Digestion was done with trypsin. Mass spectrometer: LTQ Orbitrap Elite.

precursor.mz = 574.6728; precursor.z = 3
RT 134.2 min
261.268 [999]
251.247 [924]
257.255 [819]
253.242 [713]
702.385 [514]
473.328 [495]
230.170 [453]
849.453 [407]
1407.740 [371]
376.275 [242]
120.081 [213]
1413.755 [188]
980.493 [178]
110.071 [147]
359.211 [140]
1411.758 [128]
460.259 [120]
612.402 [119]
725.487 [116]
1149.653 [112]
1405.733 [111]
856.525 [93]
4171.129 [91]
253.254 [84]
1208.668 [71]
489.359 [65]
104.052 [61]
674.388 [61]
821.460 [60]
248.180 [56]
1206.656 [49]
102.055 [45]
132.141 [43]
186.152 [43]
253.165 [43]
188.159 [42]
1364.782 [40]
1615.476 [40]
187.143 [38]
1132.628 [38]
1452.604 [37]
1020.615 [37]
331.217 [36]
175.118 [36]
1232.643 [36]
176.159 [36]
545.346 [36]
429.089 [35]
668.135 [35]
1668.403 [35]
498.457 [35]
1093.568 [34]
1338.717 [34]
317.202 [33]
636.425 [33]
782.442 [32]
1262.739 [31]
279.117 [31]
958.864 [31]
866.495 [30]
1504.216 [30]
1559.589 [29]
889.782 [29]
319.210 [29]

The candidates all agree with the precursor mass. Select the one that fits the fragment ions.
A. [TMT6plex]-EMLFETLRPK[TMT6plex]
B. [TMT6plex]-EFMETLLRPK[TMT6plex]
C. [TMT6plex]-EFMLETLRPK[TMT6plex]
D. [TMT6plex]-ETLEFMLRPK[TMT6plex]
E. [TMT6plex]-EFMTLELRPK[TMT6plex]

Selected: D, [TMT6plex]-ETLEFMLRPK[TMT6plex].

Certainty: 99%
Fragment ions:
- 102.055: imm E
- 104.052: imm M
- 120.081: imm F
- 230.170: tag ion
- 331.217: a1
- 359.211: b1
- 376.275: y1
- 460.259: b2
- 473.328: y2
- 545.346: a3
- 612.402: y3-NH3
- 674.388: a4
- 702.385: b4
- 725.487: y4-NH3
- 821.460: a5
- 849.453: b5
- 856.525: y5-NH3
- 980.493: b6
- 1020.615: y6
- 1093.568: b7
- 1132.628: y7-NH3
- 1149.653: y7
- 1232.643: b8-NH3
- 1262.739: y8